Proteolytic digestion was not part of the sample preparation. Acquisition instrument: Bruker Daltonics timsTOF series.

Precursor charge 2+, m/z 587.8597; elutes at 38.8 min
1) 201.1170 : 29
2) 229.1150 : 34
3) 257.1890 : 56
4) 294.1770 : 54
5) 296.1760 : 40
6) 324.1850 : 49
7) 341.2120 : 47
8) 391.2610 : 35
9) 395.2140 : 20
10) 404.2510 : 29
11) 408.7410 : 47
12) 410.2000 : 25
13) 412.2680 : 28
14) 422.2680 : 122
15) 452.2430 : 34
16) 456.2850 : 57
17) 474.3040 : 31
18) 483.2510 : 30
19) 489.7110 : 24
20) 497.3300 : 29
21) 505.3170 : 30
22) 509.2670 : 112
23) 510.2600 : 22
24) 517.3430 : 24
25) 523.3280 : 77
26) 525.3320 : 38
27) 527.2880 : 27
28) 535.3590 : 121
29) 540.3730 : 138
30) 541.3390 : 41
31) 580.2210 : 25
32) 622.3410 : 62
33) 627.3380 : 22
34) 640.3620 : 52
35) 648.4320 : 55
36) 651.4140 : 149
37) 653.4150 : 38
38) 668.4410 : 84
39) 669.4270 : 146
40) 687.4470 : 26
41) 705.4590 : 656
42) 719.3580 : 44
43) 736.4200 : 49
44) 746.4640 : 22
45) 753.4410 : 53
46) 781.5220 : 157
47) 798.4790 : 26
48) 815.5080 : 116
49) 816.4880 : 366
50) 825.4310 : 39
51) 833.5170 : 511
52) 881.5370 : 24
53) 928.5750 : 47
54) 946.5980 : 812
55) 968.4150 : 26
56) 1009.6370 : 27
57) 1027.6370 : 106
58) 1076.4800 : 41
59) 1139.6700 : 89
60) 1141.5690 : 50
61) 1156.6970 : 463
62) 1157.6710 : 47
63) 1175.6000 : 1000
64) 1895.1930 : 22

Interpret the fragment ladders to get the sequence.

The neutral mass is 1173.705 Da for the 2+ precursor at m/z 587.8597.

Starting from water plus a proton (19.018), the y series reads from the C-terminus:
y2 294.1770: +275.1592 = maybe F + K; order not shown
y3 422.2680: +128.0910 = K
y4 535.3590: +113.0910 = L/I
y5 648.4320: +113.0730 = L/I
y6 705.4590: +57.0270 = G
y7 833.5170: +128.0580 = Q
y8 946.5980: +113.0810 = L/I
End of the y ladder to MH+: 228.11 = maybe D + L/I, or E + V; order not shown

b-ion ladder, read starting at the N-terminus, from a single proton (1.007):
b2 229.1150: +228.1077 = maybe D + L/I, or E + V, or M + P; order not shown
b 527.2880: +298.1730 = an unresolved gap
b 640.3620: +113.0740 = L/I
b 753.4410: +113.0790 = L/I
b 881.5370: +128.0960 = K
b 1009.6370: +128.1000 = K
From: last b ion; to: whole peptide (MH+ - H2O); difference: 147.06 = F

So far the sequence reads [228.1077 Da]LQGLLKKF, with masses in place of the unread parts. I and L are not distinguished.

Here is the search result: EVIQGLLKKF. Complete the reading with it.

EV accounts for the 228.1077 gap (calc. 228.111).
The peptide's calculated mass is 1173.712 Da.

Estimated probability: 0.99
Interpreted peaks:
y(8) 946.5980
y(6) 705.4590
y(7) 833.5170
y(7)-NH3 816.4880
y(3) 422.2680
y(4) 535.3590
b(5)-H2O 509.2670
y(9)++ 523.3280
b(6)-H2O 622.3410
y(5) 648.4320
y(2) 294.1770
b(7) 753.4410
b(6) 640.3620
b(3)-H2O 324.1850
b(7)-NH3 736.4200
y(7)-NH3++ 408.7410
internal VIQ 341.2120
b(2) 229.1150
b(4)-H2O 452.2430
b(9)++ 505.3170
a(2) 201.1170
b(5) 527.2880
b(9) 1009.6370
y(4)-H2O 517.3430
b(8) 881.5370
b(5)-NH3 510.2600